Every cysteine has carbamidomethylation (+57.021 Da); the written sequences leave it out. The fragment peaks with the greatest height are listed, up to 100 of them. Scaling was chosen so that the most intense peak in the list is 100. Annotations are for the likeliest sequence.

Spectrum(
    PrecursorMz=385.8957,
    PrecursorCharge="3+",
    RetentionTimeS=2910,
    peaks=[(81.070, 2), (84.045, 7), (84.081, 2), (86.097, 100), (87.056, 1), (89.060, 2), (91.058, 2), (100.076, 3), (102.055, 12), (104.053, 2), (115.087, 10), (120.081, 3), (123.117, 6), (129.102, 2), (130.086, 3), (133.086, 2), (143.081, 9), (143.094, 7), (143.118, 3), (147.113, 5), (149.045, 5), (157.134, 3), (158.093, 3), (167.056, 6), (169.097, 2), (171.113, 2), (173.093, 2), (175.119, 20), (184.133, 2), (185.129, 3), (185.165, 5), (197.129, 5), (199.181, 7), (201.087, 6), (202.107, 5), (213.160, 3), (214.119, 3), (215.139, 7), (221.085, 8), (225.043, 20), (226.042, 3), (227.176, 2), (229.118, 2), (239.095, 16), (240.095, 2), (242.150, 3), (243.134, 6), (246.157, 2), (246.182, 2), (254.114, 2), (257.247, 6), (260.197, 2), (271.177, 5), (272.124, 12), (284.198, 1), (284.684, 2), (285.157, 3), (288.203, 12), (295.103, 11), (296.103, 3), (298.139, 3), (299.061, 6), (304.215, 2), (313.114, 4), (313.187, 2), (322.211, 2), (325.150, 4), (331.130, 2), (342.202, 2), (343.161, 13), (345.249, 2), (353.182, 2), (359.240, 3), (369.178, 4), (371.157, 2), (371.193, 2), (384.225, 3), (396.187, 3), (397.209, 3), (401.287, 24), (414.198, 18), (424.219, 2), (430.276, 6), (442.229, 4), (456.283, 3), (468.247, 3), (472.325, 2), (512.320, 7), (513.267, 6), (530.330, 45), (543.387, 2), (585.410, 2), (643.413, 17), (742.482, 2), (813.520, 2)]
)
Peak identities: {"84.045": "Imm-E-H2O", "86.097": "Imm-L/I", "102.055": "Imm-E", "115.087": "a2", "143.081": "b2", "143.118": "AV-CO internal", "158.093": "y1-NH3", "171.113": "AV internal", "173.093": "AE-CO internal", "175.119": "y1", "185.165": "VI-CO internal", "199.181": "IL-CO internal", "201.087": "AE internal", "213.160": "VI internal", "215.139": "IE-CO internal", "227.176": "IL internal", "242.150": "AAV internal", "243.134": "IE internal", "254.114": "b3-H2O", "271.177": "y2-NH3", "272.124": "b3", "284.198": "AVI internal", "288.203": "y2", "322.211": "y5 2+", "325.150": "b4-H2O", "342.202": "VIE internal", "343.161": "b4", "371.193": "EAAV internal", "396.187": "b5-H2O", "401.287": "y3", "414.198": "b5", "512.320": "y4-H2O", "513.267": "b6", "530.330": "y4", "643.413": "y5", "742.482": "y6", "813.520": "y7"}
Sequences that fit:
1) AAEAAVIEILR - 0.99
Modifications: none; Calculated mass: 1154.6659 Da; Explained intensity: 64%; Protein: Inositol-1-monophosphatase (suhB, Q0KCB6); Location: 46-56; Neutral mass: 1154.665 Da; Order taken from the database: none
Another precursor seems to contribute: GGVVAMTLAIAR, charge 3, m/z 386.89; its peaks: b3 214.119, y2 246.157, b4 313.187, y3 359.240, b5 384.225, y4 430.276

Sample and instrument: Sample source (organism): Cupriavidus necator H16. Sample details: strain: H16 (DSM 428); genome: GCA_000009285.2; material: whole cells; setting: chemostat steady state; medium: minimal medium, ammonium limitation (fructose carbon source); dilution rate: 0.20 per hour. Digestion enzyme: trypsin. Which instrument and fragmentation? Q Exactive HF and HCD.